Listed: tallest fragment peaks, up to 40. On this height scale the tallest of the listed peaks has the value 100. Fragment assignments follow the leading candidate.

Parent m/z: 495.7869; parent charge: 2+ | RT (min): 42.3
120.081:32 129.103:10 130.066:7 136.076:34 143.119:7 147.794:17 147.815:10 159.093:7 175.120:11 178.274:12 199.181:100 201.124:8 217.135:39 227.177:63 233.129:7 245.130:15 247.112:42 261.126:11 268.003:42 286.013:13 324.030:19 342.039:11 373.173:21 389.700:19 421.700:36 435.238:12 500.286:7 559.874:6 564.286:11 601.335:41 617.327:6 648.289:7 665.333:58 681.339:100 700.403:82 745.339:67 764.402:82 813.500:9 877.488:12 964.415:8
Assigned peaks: 175.120 = y1 +R, 435.238 = y3 +LM[+15.9949], 564.286 = y4 +E, 665.333 = y5 +T, 764.402 = y6 +V, 877.488 = y7 +L, 227.177 = b2 +LL, 500.286 = y4-CH4SO, 601.335 = y5-CH4SO, 700.403 = y6-CH4SO, 199.181 = a2
Interpretation: LLVTELM[+15.9949]R (prob. 99%)
Modified residues: oxidation on M7 | Intensity explained: 43% | Bond coverage: 6 of 7 | Organism: Homo sapiens | Neutral mass: 989.559 Da | Order taken from the database: L6-M7

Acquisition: organism=Homo sapiens. Recorded for this sample: strain: RPMI8226; material: myeloma cell line immunoprecipitate; genotype: transfected with HA-EZH2 plasmid; treatment: anti-HA immunoprecipitation (bait HA-EZH2); extract: anti-HA immunoprecipitate, SDS-PAGE gel band, trypsin digest. Digestion enzyme: trypsin. Instrument: LTQ Orbitrap, HCD.